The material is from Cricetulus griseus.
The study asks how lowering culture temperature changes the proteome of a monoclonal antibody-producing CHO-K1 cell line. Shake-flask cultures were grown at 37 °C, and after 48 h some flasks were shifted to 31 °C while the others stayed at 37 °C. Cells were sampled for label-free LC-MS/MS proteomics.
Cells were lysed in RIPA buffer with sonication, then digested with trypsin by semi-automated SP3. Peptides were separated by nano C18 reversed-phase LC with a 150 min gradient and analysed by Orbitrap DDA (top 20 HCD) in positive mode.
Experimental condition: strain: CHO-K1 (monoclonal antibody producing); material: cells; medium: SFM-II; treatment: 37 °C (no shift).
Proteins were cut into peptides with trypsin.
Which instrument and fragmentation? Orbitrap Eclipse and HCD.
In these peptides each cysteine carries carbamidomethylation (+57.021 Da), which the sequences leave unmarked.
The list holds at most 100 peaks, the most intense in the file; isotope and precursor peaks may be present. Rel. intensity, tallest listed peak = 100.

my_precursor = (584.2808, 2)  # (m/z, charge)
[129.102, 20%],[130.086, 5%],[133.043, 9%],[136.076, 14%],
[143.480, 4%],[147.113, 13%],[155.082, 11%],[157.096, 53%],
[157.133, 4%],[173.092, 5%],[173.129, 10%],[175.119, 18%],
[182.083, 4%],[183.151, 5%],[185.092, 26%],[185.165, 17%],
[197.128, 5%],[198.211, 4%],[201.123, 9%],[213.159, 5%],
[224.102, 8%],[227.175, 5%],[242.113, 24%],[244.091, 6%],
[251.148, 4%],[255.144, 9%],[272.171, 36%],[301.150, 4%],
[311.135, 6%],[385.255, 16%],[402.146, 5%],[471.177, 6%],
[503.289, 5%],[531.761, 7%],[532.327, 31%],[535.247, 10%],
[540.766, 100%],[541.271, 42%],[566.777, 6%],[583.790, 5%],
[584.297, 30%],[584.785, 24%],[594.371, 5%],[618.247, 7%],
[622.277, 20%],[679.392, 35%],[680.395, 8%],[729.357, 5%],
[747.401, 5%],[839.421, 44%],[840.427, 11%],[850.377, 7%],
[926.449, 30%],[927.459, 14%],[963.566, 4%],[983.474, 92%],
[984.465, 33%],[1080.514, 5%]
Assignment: SPGSCFFLPR 99%
Bonds covered: 9 of 9
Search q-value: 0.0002
Order taken from the database: none
Identified fragments:
- 540.766: y9 2+
- 983.474: y8
- 157.096: a2
- 839.421: y6
- 541.271: y9 2+ M+1
- 272.171: y2
- 679.392: y5
- 532.327: y4
- 926.449: y7
- 185.092: b2
- 242.113: b3
- 175.119: y1
- 385.255: y3
- 927.459: y7 M+1
- 155.082: internal PG
- 840.427: y6 M+1
- 255.144: y2-NH3
- 133.043: C(cam) immonium
- 224.102: b3-H2O
- 680.395: y5 M+1
- 531.761: y9-H2O 2+
- 311.135: b4-H2O
- 402.146: internal PGSC